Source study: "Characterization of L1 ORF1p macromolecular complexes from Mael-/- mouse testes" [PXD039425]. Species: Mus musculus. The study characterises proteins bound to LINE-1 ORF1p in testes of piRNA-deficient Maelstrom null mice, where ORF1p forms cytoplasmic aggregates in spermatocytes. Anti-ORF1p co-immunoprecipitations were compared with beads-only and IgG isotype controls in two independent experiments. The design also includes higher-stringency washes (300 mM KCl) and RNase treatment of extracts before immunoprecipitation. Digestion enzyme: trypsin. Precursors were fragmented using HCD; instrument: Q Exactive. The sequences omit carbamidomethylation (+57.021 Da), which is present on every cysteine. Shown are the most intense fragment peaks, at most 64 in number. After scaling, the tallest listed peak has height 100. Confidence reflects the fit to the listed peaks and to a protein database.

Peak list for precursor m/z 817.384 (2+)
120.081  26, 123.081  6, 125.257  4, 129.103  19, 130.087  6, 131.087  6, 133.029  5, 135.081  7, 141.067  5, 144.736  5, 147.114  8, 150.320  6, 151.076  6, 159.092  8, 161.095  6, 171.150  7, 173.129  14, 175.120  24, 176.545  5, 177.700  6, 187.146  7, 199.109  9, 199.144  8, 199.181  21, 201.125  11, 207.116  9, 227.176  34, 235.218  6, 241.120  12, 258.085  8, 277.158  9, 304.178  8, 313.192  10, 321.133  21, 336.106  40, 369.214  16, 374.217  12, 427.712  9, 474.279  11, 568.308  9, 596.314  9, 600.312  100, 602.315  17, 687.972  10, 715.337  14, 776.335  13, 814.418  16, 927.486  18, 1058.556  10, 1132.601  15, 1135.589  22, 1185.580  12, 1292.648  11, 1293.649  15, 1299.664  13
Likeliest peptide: MGM(ox)LEEIVDPEAQR
Confidence in the match: 60%
Close rivals: M(ox)GMLEEIVDPEAQR (prob. 40%)
Labelled peaks for the first candidate: y5 = 600.31, b3 = 336.11, y1 = 175.12, y8 = 927.49, y6 = 715.34, y3 = 374.22, y10 = 1185.58